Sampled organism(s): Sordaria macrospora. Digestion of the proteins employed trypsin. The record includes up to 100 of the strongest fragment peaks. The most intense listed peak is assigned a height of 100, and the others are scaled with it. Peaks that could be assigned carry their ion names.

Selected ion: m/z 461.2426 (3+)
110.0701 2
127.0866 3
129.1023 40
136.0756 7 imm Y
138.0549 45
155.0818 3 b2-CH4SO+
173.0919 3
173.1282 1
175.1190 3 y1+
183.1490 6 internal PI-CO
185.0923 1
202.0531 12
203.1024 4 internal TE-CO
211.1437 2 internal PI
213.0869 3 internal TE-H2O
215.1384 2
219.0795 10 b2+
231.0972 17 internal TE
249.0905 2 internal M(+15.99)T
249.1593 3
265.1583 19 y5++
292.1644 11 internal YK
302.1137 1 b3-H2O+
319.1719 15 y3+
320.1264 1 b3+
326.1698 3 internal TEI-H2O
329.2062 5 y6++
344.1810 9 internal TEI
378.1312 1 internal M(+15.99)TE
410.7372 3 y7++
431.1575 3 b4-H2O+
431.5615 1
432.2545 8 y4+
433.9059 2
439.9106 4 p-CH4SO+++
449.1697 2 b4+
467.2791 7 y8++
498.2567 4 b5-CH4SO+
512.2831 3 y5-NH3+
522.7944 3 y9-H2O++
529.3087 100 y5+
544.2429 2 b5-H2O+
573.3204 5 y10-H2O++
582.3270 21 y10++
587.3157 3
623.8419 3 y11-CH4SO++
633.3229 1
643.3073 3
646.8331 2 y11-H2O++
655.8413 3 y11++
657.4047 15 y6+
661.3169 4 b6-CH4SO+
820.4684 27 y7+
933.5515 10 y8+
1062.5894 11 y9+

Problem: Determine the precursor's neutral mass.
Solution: (m/z − 1.00728) × 3 = 1380.706 Da.

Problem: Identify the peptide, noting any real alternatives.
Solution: AM(+15.99)TEIYKPISGR
Confidence: firm, 99%

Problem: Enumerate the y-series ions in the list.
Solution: y1, y3, y4, y5, y6, y7, y8, y9, y10 and y11.

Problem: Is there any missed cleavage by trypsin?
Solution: No missed cleavages.